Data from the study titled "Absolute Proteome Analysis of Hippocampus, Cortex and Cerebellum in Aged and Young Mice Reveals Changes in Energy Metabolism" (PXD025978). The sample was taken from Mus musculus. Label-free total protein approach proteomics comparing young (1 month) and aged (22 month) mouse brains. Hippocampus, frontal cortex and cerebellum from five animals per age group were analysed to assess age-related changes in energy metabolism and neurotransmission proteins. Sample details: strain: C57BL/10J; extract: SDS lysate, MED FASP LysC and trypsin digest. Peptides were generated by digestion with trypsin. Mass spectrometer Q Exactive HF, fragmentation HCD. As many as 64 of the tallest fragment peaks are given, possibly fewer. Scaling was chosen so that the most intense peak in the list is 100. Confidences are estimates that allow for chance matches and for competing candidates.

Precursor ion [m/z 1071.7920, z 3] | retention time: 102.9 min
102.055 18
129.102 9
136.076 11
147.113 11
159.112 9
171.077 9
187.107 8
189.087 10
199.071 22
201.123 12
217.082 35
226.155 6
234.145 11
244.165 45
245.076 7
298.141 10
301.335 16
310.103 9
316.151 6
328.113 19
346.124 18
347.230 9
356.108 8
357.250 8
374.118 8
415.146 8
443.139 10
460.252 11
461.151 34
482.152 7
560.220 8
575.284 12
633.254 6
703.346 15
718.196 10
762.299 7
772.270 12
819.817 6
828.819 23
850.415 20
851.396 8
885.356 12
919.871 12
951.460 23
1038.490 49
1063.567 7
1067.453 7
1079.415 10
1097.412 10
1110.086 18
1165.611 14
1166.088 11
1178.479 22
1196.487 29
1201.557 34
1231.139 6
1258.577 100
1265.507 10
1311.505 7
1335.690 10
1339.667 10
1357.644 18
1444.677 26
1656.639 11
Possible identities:
- ESESSDHPPMVSEEDISVGYSTFQDCLPK (prob. 0.90)
Calculated monoisotopic mass: 3212.3802 Da
Intensity explained: 80%
Backbone bonds with an ion: 18 of 28
Taxon: Mus musculus
Neutral mass: 3212.354 Da
Peak identities: 147.113 y1+ | 244.165 y2+ | 357.250 y3+ | 575.284 y5+ | 703.346 y6+ | 850.415 y7+ | 951.460 y8+ | 1038.490 y9+ | 1201.557 y10+ | 1258.577 y11+ | 1357.644 y12+ | 1444.677 y13+ | 217.082 b2+ | 346.124 b3+ | 772.270 b7+ | 1097.412 b10+ | 1196.487 b11+ | 1656.639 b15+ | 828.819 b15++ | 885.356 b16++ | 129.102 y1-H2O+ | 226.155 y2-H2O+ | 199.071 b2-H2O+ | 328.113 b3-H2O+ | 415.146 b4-H2O+ | 1079.415 b10-H2O+ | 1178.479 b11-H2O+ | 1265.507 b12-H2O+ | 633.254 b12-H2O++ | 762.299 b14-H2O++ | 819.817 b15-H2O++ | 919.871 b17-H2O++ | 102.055 a1+ | 189.087 a2+ | 159.112 int(VS-CO) | 187.107 int(VS) | 201.123 int(IS) | 245.076 int(ED) | 298.141 int(VSE-H2O) | 316.151 int(VSE) | 356.108 int(EED-H2O) | 374.118 int(EED) | 461.151 int(SEED) | 136.076 imm. Y